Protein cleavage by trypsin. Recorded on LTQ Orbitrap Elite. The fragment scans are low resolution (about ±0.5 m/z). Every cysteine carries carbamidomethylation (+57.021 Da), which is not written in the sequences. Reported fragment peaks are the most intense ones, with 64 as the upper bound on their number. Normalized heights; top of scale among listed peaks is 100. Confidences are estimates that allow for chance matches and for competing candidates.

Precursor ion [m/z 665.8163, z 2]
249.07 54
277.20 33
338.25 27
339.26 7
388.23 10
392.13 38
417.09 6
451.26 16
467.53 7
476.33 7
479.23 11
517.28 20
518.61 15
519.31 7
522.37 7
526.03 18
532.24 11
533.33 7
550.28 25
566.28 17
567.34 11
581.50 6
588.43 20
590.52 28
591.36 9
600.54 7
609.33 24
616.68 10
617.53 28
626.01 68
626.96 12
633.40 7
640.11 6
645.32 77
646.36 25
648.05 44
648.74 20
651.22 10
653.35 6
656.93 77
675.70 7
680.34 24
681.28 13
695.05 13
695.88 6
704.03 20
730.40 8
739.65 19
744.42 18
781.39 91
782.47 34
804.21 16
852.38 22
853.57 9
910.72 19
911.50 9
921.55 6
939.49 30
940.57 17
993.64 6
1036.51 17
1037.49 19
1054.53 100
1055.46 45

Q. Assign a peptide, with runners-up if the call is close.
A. LYDSATNDIYR
Match confidence: firm, 99%

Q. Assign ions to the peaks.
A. a2 = 249.07, b2 = 277.20, y2 = 338.25, b3 = 392.13, y3 = 451.26, b4 = 479.23, a5 = 522.37, b5-H2O = 532.24, b5 = 550.28, y4 = 566.28, y10^2 = 609.33, b6-H2O = 633.40, b6 = 651.22, p-H2O^2 = 656.93, y5 = 680.34, y5 M+1 = 681.28, y6 = 781.39, y6 M+1 = 782.47, y7 = 852.38, y7 M+1 = 853.57, y8-H2O = 921.55, y8 = 939.49, y8 M+1 = 940.57, b9 = 993.64, y9-H2O = 1036.51, y9-NH3 = 1037.49, y9 = 1054.53, y9 M+1 = 1055.46